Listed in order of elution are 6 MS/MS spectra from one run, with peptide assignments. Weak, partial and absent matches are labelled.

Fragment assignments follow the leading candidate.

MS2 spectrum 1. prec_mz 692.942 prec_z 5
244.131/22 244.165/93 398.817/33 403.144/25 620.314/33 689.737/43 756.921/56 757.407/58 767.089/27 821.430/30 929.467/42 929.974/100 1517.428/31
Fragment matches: 244.165: y2+, 403.144: int. SAED, 756.921: y13++, 821.430: y14++, 929.467: y16++
Candidates, best first:
- QVTQSAEDKPSTETTSEEPVKETAKEEEKPK, 0.60
- none of these, 0.40

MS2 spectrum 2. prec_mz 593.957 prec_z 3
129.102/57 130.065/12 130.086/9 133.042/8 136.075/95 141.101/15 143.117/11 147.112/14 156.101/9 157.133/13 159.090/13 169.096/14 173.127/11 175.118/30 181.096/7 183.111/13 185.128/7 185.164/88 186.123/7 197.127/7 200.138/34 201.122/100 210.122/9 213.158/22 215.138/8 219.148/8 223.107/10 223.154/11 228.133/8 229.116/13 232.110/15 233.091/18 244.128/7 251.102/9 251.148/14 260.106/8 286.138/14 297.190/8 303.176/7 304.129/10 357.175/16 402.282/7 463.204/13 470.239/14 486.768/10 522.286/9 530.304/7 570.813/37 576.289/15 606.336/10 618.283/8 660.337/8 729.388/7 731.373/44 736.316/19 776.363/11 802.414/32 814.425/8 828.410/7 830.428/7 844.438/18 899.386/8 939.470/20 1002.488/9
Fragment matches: 133.042: imm. C(cam), 136.075: imm. Y, 175.118: y1+, 223.154: a2+, 232.110: y3++, 251.148: b2+, 303.176: y2+, 463.204: y3+, 576.289: y4+, 736.316: y5+, 899.386: y6+
Candidates, best first:
- HIITTVSEYC(+57.02)LC(+57.02)QR, 0.99

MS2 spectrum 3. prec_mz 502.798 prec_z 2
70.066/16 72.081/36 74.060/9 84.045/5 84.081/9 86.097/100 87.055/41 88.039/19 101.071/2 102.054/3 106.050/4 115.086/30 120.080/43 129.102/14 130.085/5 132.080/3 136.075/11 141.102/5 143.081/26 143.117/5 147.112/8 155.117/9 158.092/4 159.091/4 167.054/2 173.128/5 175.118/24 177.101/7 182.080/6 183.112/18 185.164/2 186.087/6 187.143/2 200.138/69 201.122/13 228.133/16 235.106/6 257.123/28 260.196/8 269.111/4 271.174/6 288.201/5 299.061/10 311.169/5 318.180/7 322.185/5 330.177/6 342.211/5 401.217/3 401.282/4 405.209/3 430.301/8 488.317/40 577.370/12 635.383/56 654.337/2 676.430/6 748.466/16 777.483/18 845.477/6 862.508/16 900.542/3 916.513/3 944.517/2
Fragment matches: 86.097: imm. L/I, 87.055: imm. N, 115.086: a2+, 120.080: imm. F, 143.081: b2+, 158.092: y1-NH3+, 173.128: int. SL-CO, 175.118: y1+, 183.112: int. SL-H2O, 186.087: int. AN, 201.122: int. SL, 235.106: int. FS, 257.123: b3+, 271.174: y2-NH3+, 288.201: y2+, 401.282: y3+, 488.317: y4+, 635.383: y5+, 748.466: y6+, 845.477: y7-NH3+, 862.508: y7+, 916.513: y8-NH3+
Candidates, best first:
- AANLFSLLR, 0.99
Probably co-isolated: NLTVFGLLK (2+, m/z 502.81): 147.112: y1+, 228.133: b2+, 260.196: y2+, 430.301: y4+, 577.370: y5+, 676.430: y6+, 777.483: y7+

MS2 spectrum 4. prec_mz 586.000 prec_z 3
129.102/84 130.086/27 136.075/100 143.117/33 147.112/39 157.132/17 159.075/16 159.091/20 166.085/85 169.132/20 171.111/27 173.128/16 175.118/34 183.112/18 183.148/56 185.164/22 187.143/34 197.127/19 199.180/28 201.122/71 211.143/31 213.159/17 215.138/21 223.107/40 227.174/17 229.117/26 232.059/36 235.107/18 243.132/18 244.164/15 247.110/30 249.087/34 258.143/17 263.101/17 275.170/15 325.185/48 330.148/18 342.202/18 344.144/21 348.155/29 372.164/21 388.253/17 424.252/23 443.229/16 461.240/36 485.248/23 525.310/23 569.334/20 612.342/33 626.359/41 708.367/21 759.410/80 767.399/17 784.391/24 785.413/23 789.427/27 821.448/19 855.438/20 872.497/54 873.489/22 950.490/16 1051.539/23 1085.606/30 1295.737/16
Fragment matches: 129.102: y1-H2O+, 130.086: y1-NH3+, 147.112: y1+, 183.112: b2-CH4SO+, 247.110: b2+, 258.143: y2-NH3+, 275.170: y2+, 325.185: int. PIN, 330.148: b3-H2O+, 348.155: b3+, 372.164: int. FSH, 388.253: y3+, 424.252: int. PINV, 443.229: b4-H2O+, 461.240: b4+, 485.248: int. IFSH, 525.310: y4+, 612.342: y5+, 759.410: y6+, 785.413: b7+, 872.497: y7+, 1085.606: y9+, 1295.737: y11+
Candidates, best first:
- VM(+15.99)TLPINVIFSHLQK, 0.99

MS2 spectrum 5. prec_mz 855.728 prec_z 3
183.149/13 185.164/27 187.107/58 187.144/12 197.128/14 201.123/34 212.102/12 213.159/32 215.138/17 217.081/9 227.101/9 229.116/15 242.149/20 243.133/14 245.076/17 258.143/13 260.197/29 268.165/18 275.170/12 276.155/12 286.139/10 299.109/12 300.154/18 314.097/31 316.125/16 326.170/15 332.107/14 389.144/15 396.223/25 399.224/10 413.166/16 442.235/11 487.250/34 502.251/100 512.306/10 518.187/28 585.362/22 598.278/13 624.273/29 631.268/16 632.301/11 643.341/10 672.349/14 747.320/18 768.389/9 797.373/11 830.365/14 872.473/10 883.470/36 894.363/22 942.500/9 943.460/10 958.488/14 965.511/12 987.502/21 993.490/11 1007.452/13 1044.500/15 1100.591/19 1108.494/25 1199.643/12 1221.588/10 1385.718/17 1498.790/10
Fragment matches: 258.143: y2-NH3+, 275.170: y2+, 389.144: b3+, 518.187: b4+, 631.268: b5+, 632.301: y6+, 747.320: y7+, 830.365: y8-CH4SO+, 894.363: y8+, 1007.452: y9+, 1044.500: y10-CH4SO+, 1108.494: y10+, 1221.588: y11+
Candidates, best first:
- SDWEIIDIEGDALTLM(+15.99)DEGGNQK, 0.90
Probably co-isolated: LVIGEVLDSLGIPEEK (2+, m/z 855.98): 213.159: b2+, 276.155: y2+, 502.251: y4+, 512.306: b5+, 872.473: y8+, 987.502: y9+, 1199.643: y11+, 1385.718: y13+, 1498.790: y14+

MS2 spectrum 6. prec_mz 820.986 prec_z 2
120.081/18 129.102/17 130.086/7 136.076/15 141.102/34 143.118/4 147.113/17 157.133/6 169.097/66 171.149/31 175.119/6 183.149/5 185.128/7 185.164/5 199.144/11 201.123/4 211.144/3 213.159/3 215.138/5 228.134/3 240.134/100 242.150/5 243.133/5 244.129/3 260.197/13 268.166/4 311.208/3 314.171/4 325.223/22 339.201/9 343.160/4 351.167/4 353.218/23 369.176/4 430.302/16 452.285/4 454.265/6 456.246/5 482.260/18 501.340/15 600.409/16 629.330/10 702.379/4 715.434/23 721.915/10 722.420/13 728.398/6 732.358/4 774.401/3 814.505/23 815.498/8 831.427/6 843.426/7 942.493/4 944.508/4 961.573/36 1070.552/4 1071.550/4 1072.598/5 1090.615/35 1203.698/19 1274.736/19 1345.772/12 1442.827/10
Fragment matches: 120.081: imm. F, 129.102: y1-H2O+, 130.086: y1-NH3+, 141.102: int. PA-CO, 147.113: y1+, 157.133: int. AL-CO, 169.097: int. PA, 171.149: a2+, 185.128: int. AL, 199.144: b2+, 215.138: int. LE-CO, 228.134: int. VAG, 240.134: int. PAA, 242.150: int. AGL, 243.133: int. LE, 260.197: y2+, 268.166: int. VPA, 314.171: int. ALE, 339.201: int. VPAA, 343.160: int. DVAG, 353.218: int. PAAL, 430.302: y4+, 482.260: int. PAALE, 501.340: y5+, 600.409: y6+, 629.330: int. PAALEF, 715.434: y7+, 721.915: y14++, 722.420: y14++ iso1, 814.505: y8+, 961.573: y9+, 1072.598: y10-H2O+, 1090.615: y10+, 1203.698: y11+, 1274.736: y12+, 1345.772: y13+, 1442.827: y14+
Candidates, best first:
- VVPAALEFVDVAGLIK, 0.99

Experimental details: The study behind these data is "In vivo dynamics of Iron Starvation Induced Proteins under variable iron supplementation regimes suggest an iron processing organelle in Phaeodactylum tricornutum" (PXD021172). In terms of species, the sample is from Phaeodactylum tricornutum. Sample conditions: material: cells. Digestion enzyme: trypsin. These spectra were measured on Q Exactive Plus.